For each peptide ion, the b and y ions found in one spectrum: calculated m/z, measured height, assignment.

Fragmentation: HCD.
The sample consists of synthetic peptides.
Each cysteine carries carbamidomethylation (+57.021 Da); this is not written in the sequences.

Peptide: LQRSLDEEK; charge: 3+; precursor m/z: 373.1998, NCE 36
147.113 999 y1
199.629 59 b3^2+
242.150 71 b2
243.145 18 b4^2+
276.155 413 y2
398.251 123 b3
405.198 118 y3
438.725 64 y7^2+
485.283 317 b4
502.754 154 y8^2+
520.225 216 y4
598.367 17 b5
633.309 27 y5
713.394 136 b6
720.341 67 y6

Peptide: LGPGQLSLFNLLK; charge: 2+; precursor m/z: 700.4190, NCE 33
147.113 497 y1
171.113 220 b2
260.197 273 y2
268.166 130 b3
325.187 175 b4
453.246 180 b5
566.330 131 b6
615.366 999 y11^2+
634.392 257 y5
643.877 322 y12^2+
747.476 151 y6
766.446 156 b8
834.508 976 y7
947.592 706 y8
1132.672 439 y10

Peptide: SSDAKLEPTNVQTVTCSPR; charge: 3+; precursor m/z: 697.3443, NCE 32
175.071 134 b2
175.119 99 y1
272.172 135 y2
290.098 105 b3
359.204 157 y3
361.135 94 b4
414.709 53 b8^2+
489.230 77 b5
519.234 295 y4
522.254 126 b10^2+
571.788 107 b11^2+
602.314 168 b6
620.282 890 y5
680.338 67 y12^2+
686.341 76 b13^2+
719.350 536 y6
731.357 637 b7
820.398 999 y7
828.410 49 b8
866.415 54 b16^2+
929.457 137 b9
948.457 699 y8
1043.500 400 b10
1047.525 76 y9
1142.569 119 b11

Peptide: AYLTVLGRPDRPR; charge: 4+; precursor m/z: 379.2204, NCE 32
175.119 240 y1
214.640 121 y3^2+
235.108 240 b2
272.172 336 y2
320.680 66 y5^2+
322.858 51 y8^3+
355.881 206 y9^3+
389.563 234 y10^3+
398.730 18 y6^2+
427.241 327 y7^2+
428.273 290 y3
447.254 16 b12^3+
483.783 917 y8^2+
533.317 793 y9^2+
543.300 7 y4
583.841 999 y10^2+
640.353 182 y5
853.475 49 y7

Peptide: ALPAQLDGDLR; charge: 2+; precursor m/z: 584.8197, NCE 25
175.119 3 y1
185.128 31 b2
282.181 7 b3
288.203 66 y2
353.218 5 b4
403.230 1 y3
408.714 9 y7^2+
444.233 3 y8^2+
460.251 18 y4
481.277 7 b5
492.759 999 y9^2+
549.301 13 y10^2+
575.278 37 y5
594.361 5 b6
688.362 46 y6
816.421 50 y7
881.436 1 b9
887.458 29 y8
984.511 108 y9

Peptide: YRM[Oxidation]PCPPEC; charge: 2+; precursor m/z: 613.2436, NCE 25
179.048 388 y1
459.702 221 b7^2+
502.197 839 y4
524.223 261 b8^2+
724.291 999 b5
821.343 204 b6
1047.439 468 b8

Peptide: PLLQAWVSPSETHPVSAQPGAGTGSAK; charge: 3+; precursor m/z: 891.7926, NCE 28
147.113 45 y1
211.144 999 b2
218.150 43 y2
296.158 12 y7^2+
305.182 35 y3
324.228 519 b3
362.203 67 y4
373.196 24 y9^2+
452.287 533 b4
463.251 35 y5
520.273 106 y6
523.324 599 b5
591.310 33 y7
614.320 165 y14^2+
648.331 30 y8
682.849 71 y15^2+
709.403 333 b6
723.872 113 b13^2+
733.373 86 y16^2+
745.384 537 y9
772.399 21 b14^2+
797.895 21 y17^2+
808.472 230 b7
821.933 31 b15^2+
841.411 39 y18^2+
873.442 59 y10
889.937 489 y19^2+
895.504 99 b8
900.968 17 b17^2+
933.453 884 y20^2+
944.480 45 y11
964.997 61 b18^2+
982.987 592 y21^2+
1031.512 146 y12
1076.027 587 y22^2+
1111.545 511 y23^2+
1130.580 34 y13
1175.575 193 y24^2+
1208.631 21 b11
1227.633 442 y14
1228.614 255 b25^2+
1232.117 166 y25^2+
1288.659 15 y26^2+
1309.679 30 b12
1364.692 35 y15
1446.738 31 b13
1465.739 19 y16
1778.867 19 y19

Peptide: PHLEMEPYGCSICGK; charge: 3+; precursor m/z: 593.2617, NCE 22
147.113 36 y1
204.134 37 y2
362.659 57 y6^2+
364.165 52 y3
369.168 50 b6^2+
391.170 148 y7^2+
417.694 399 b7^2+
477.246 130 b4
477.249 130 y4
499.226 126 b8^2+
521.228 999 y9^2+
527.737 111 b9^2+
564.281 247 y5
607.752 54 b10^2+
608.286 168 b5
724.312 201 y6
737.329 774 b6
781.333 680 y7
787.825 44 b13^2+
834.381 98 b7
944.396 105 y8
997.445 102 b8
1041.449 163 y9
1054.466 51 b9

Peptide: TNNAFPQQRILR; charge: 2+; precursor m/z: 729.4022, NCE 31
175.119 999 y1
216.098 452 b2
288.203 101 y2
330.141 421 b3
401.178 743 b4
401.287 126 y3
455.783 285 y7^2+
529.317 210 y8^2+
548.246 199 b5
564.835 199 y9^2+
621.857 195 y10^2+
642.346 31 b11^2+
678.878 174 y11^2+
685.447 49 y5
813.505 28 y6
910.558 405 y7
1128.664 30 y9
1170.601 73 b10
1242.707 34 y10
1283.686 383 b11

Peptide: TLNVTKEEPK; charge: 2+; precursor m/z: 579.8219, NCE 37
147.113 178 y1
215.139 653 b2
244.166 999 y2
315.676 9 y5^2+
329.182 423 b3
366.200 38 y6^2+
373.208 73 y3
415.735 49 y7^2+
428.250 80 b4
472.756 190 y8^2+
502.251 239 y4
529.298 116 b5
630.346 222 y5
731.393 719 y6
786.436 61 b7
830.462 285 y7
915.478 72 b8
944.505 605 y8
1057.589 16 y9

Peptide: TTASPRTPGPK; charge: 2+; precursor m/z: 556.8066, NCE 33
203.103 404 b2
244.166 276 y2
274.140 98 b3
398.240 117 y4
420.240 213 y8^2+
455.759 370 y9^2+
506.283 428 y10^2+
752.441 683 y7
839.473 493 y8
869.448 238 b9
910.510 999 y9

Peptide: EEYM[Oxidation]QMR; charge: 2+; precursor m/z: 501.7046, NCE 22
175.119 301 y1
259.092 221 b2
291.130 115 y4^2+
306.159 340 y2
372.662 999 y5^2+
422.156 26 b3
434.218 538 y3
437.183 19 y6^2+
569.191 22 b4
581.253 579 y4
744.317 565 y5

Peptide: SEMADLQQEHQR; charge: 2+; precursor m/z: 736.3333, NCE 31
217.082 979 b2
303.178 348 y2
348.122 534 b3
440.236 274 y3
562.776 275 y9^2+
569.279 400 y4
628.296 355 y10^2+
697.338 663 y5
825.396 673 y6
938.480 677 y7
1053.507 999 y8
1124.544 680 y9

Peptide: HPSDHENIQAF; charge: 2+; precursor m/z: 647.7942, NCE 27
166.086 214 y1
235.119 164 b2
237.123 103 y2
352.143 51 b6^2+
365.182 76 y3
409.165 442 b7^2+
465.707 316 b8^2+
529.736 999 b9^2+
565.255 514 b10^2+
703.279 50 b6
817.322 88 b7
930.406 285 b8
1058.465 120 b9
1157.522 104 y10